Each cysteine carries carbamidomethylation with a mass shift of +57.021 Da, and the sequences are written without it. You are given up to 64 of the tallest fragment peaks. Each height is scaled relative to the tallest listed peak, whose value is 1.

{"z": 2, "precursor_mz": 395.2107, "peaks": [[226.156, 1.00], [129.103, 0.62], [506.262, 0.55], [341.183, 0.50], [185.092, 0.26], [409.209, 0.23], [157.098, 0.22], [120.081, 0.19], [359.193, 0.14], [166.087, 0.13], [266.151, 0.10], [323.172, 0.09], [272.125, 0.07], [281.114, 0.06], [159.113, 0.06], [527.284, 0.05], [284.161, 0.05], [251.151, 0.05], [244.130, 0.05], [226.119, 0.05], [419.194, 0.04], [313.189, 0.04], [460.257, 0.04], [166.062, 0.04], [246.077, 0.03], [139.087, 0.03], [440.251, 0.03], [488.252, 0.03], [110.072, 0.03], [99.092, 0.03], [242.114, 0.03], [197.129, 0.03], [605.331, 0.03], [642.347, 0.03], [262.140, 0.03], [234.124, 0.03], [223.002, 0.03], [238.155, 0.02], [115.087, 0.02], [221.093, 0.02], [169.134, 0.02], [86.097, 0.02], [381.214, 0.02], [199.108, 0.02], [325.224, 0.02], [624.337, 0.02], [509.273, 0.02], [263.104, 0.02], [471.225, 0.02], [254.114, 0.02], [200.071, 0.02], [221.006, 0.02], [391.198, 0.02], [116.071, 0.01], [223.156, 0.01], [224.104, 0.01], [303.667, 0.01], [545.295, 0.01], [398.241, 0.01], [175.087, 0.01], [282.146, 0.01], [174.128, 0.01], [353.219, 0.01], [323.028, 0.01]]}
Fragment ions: 166.087 [y1] | 281.114 [y2] | 409.209 [y3] | 506.262 [y4] | 605.331 [y5] | 185.092 [b2] | 284.161 [b3] | 381.214 [b4] | 624.337 [b6] | 263.104 [y2-H2O] | 391.198 [y3-H2O] | 488.252 [y4-H2O] | 266.151 [b3-H2O] | 303.667 [b6-H2O^2] | 157.098 [a2] | 353.219 [a4] | 325.224 [int VPK] | 341.183 [int PKD] | 440.251 [int VPKD] | 120.081 [imm. F]
Assignment: PSVPKDF (prob. 99%)
Modified residues: none
Precursor error: -0.0 ppm
Intensity explained: 46%
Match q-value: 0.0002
Source protein: ATP synthase F(0) complex subunit B1, mitochondrial (asb-1, Q20053)
Taxon: Caenorhabditis elegans
Observed mass: 788.407 Da

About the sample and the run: The sample under study is from Caenorhabditis elegans. Protease used: chymotrypsin.